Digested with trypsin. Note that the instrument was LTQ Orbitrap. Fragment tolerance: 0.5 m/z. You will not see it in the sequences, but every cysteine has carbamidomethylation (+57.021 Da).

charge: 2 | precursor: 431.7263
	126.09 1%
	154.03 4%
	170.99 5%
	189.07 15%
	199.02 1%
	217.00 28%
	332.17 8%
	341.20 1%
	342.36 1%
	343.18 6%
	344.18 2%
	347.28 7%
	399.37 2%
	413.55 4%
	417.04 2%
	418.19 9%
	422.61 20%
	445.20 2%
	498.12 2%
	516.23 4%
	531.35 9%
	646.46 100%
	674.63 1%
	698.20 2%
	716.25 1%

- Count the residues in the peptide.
  8 residues long.

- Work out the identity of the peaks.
  189.07 a(2) | 217.00 b(2) | 332.17 b(3) | 347.28 y(3) | 418.19 y(4) | 422.61 prec-H2O^2+ | 445.20 b(4) | 498.12 b(5)-H2O | 516.23 b(5) | 531.35 y(5) | 646.46 y(6)

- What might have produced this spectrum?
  {"SEDLASLK": 0.99}

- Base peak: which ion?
  m/z 646.46 is y(6): the last 6 residues (DLASLK), charge 1+.

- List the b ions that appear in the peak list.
  b2, b3, b4 and b5.